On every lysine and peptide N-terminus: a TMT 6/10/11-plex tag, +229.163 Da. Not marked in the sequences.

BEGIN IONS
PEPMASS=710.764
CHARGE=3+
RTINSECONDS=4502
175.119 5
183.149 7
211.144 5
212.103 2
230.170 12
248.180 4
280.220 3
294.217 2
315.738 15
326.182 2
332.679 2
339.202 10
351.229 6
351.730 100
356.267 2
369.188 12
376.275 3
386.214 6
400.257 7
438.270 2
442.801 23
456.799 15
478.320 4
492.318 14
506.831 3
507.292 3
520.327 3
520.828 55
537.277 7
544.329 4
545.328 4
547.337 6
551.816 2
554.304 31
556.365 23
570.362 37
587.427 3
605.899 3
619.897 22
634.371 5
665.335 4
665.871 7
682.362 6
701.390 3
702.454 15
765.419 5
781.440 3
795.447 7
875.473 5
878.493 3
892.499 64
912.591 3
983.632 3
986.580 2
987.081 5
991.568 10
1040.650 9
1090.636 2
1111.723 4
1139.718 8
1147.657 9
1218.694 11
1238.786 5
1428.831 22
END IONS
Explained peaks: 351.730 = b2++, 892.499 = y8, 520.828 = b6++, 570.362 = b7++, 554.304 = y5, 619.897 = b8++, 1428.831 = y14, 702.454 = b2, 456.799 = b4++, 492.318 = b5++, 230.170 = intact tag, 369.188 = y3-NH3, 1218.694 = y12, 991.568 = y9, 339.202 = int PLQ, 1147.657 = y11, 1040.650 = b6, 1139.718 = b7, 795.447 = y7, 400.257 = b3++, 183.149 = int PI-CO, 537.277 = y5-NH3, 682.362 = y6, 386.214 = y3, 211.144 = int PI, 1238.786 = b8, 175.119 = y1, 875.473 = y8-NH3, 665.335 = y6-NH3, 1111.723 = a7, 587.427 = b1, 912.591 = b4, 983.632 = b5, 507.292 = int PLQPA, 294.217 = b1++, 212.103 = int PN, 438.270 = int VPLQ, 1090.636 = y10
Putative peptide: KDPIAGVVPLQPAPNR
Conf.: 0.99
Lower-ranked matches: none close
PTMs: only the fixed ones
Calculated mass: 2129.2727 Da
Explained intensity: 79%
Bonds covered: 13 of 15
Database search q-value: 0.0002
Protein match: Peroxisomal multifunctional enzyme type 2 (Mfe2, Q9VXJ0)
Residues: 458-473
Observed mass: 2129.270 Da
Order taken from the database: P12-A13, P14-N15

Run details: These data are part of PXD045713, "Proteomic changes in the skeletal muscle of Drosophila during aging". The sample under study is from Drosophila melanogaster. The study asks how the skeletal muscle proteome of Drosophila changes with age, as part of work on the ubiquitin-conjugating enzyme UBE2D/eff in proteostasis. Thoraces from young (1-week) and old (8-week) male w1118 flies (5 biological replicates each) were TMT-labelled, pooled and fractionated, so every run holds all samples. Experimental condition: run type: fraction series; strain: w1118; material: thorax (skeletal muscle), male; mixed conditions: age 1 week and 8 weeks; fraction: 1. Proteins were subjected to digestion with trypsin. How were the spectra acquired? On Orbitrap Fusion, using HCD.